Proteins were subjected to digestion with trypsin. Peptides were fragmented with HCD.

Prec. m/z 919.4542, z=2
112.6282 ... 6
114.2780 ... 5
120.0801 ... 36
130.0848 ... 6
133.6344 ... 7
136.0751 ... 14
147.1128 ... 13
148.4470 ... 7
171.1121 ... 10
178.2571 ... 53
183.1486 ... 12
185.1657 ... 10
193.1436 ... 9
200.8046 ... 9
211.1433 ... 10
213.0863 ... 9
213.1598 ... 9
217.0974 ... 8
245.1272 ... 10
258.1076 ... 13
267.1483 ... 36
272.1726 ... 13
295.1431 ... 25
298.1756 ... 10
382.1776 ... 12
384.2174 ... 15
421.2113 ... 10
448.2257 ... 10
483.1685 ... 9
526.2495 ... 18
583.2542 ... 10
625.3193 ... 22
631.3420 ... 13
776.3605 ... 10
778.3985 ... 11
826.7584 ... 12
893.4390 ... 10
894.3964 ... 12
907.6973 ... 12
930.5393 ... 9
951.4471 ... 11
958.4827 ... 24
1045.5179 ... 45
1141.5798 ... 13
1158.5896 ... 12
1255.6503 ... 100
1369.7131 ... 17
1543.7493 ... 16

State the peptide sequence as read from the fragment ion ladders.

Since the precursor at m/z 919.4542 has charge 2+, its neutral mass is 1836.894 Da.

Start at 19.018 (water plus a proton) and follow the y series from the C-terminus:
y1 147.1128: +128.0950 = K
y ion 526.2495: +379.1367 = a gap that this step does not resolve
y ion 625.3193: +99.0698 = V
y ion 958.4827: +333.1634 = a gap that fits F + W (order open)
y ion 1045.5179: +87.0352 = S
y ion 1158.5896: +113.0717 = L/I
y ion 1255.6503: +97.0607 = P
y ion 1369.7131: +114.0628 = N
Last y ion to whole peptide (MH+): 468.19 = a gap that this step does not resolve

From a start of one proton (1.007), the b ions read from the N-terminal end:
b2 295.1431: +294.1358 = a mass that would fit F + F
b3 382.1776: +87.0345 = S
b5 583.2542: +201.0766 = a gap that fits N + S (order open)

Across the two ladders, b 382.1776 to the complement of y 1369.7131: 87.02 = S

The steps fix [294.1358]SSNPLS[333.1634]V[379.1367]K, where a mass stands for residues that they leave open. I and L are not distinguished.

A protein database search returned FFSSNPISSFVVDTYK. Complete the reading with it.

FF weighs 294.137, for the gap of 294.1358.
SFV weighs 333.169, for the gap of 333.1634.
DTY weighs 379.138, for the gap of 379.1367.
Peptide mass: 1836.893 Da (calculated).

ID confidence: 0.99
Annotated peaks: Imm-F at 120.0801 | y1-17 at 130.0848 | Imm-Y at 136.0751 | y1 at 147.1128 | int. PI-28 at 183.1486 | int. PI at 211.1433 | a2 at 267.1483 | b2 at 295.1431 | int. PIS at 298.1756 | b3 at 382.1776 | y4 at 526.2495 | b5 at 583.2542 | y5 at 625.3193 | int. PISSFV at 631.3420 | b7-17 at 776.3605 | y8 at 958.4827 | y9 at 1045.5179 | y10-17 at 1141.5798 | y10 at 1158.5896 | y11 at 1255.6503 | y12 at 1369.7131 | y14 at 1543.7493